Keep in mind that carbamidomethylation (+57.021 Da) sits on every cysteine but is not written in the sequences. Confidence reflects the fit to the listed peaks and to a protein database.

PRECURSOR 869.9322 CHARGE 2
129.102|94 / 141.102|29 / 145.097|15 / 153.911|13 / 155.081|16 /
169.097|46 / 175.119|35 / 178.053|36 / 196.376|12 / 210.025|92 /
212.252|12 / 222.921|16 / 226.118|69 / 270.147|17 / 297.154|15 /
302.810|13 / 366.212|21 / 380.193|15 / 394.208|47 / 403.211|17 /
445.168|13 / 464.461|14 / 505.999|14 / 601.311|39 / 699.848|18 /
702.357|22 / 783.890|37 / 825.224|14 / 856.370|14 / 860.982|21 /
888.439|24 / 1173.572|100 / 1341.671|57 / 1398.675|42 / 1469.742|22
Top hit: TAPAGPAPSTWTPTPMR
Confidence: 0.99
Alternative assignments: none close
Formula: C77H119N21O23S; Theoretical neutral mass: 1737.8508 Da; Mass error: -0.6 ppm; Explained intensity: 63%; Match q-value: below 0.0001; Neutral mass: 1737.850 Da; Stretches of unproven order: T1-A2, P6-A7, P8-T10, P13-T14, P15-M16
Fragment ions:
mz,ion
141.10,internal-AP-CO
145.10,a2
155.08,b2-H2O
169.10,internal-AP
175.12,y1
226.12,internal-PAG
270.15,b3
297.15,internal-APAG
380.19,b5-H2O
394.21,internal-PAGPA
403.21,y3
601.31,y5
699.85,y13^2
702.36,y6
783.89,y15^2
888.44,y7
1173.57,y10
1341.67,y12
1398.68,y13
1469.74,y14

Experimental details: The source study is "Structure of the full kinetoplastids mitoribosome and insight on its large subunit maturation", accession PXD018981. The study's record names Leishmania tarentolae and Trypanosoma cruzi cruzi. Peptides were produced with trypsin as the protease. MS2 spectra: HCD, acquired on Q Exactive.